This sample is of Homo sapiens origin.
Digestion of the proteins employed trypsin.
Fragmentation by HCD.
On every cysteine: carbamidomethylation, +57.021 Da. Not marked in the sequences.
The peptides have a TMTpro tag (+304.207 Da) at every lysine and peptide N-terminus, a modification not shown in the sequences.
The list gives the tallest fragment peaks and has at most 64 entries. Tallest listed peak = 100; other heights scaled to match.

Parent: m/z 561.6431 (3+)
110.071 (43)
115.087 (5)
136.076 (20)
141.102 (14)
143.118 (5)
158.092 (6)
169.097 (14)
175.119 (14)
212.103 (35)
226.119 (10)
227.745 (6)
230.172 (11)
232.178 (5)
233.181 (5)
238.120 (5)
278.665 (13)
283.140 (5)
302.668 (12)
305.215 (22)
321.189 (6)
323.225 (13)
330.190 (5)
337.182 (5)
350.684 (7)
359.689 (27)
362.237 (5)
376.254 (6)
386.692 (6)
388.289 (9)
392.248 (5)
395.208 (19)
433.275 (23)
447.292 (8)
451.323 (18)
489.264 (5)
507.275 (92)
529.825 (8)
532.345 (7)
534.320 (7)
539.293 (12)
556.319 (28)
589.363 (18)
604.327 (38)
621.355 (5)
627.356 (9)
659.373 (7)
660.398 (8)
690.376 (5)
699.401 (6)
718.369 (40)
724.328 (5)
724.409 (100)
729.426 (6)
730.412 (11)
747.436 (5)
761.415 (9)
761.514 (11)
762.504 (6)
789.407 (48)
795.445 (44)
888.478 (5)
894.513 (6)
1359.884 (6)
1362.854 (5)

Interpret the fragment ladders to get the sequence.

The precursor at m/z 561.6431, charge 3+, has a neutral mass of 1681.907 Da.

Here is the y series, read from the C-terminus and starting from water plus a proton (19.018):
y1 175.119: +156.101 = R
y(n) 556.319: +381.200 = an unread stretch
y(n) 627.356: +71.037 = A
y(n) 724.409: +97.053 = P
y(n) 795.445: +71.036 = A
y(n) 894.513: +99.068 = V
Final y -> MH+: 788.40 = an unread stretch

b ladder as read from the N-terminus, with a proton (1.007) as the base:
b1 392.248: +391.241 = S with the terminal +304.21
b2 507.275: +115.027 = D
b3 604.327: +97.052 = P
b4 718.369: +114.042 = N
b5 789.407: +71.038 = A
b6 888.478: +99.071 = V

That gives SDPNAVAPA[381.200]R; these steps do not settle the rest.

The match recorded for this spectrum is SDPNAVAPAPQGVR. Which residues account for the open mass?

PQGV accounts for the 381.200 gap (calc. 381.201).
The peptide's calculated mass is 1681.907 Da.

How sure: 0.99
Fragment matches:
724.409 y7
507.275 b2
789.407 b5
795.445 y8
718.369 b4
604.327 b3
212.103 int PN
556.319 y5
305.215 intact tag
169.097 int AP
141.102 int AP-CO
175.119 y1
278.665 y5^2
539.293 y5-NH3
226.119 int PQ
627.356 y6
761.415 a5
894.513 y9
158.092 y1-NH3
392.248 b1
489.264 b2-H2O
888.478 b6
283.140 int PNA
690.376 a4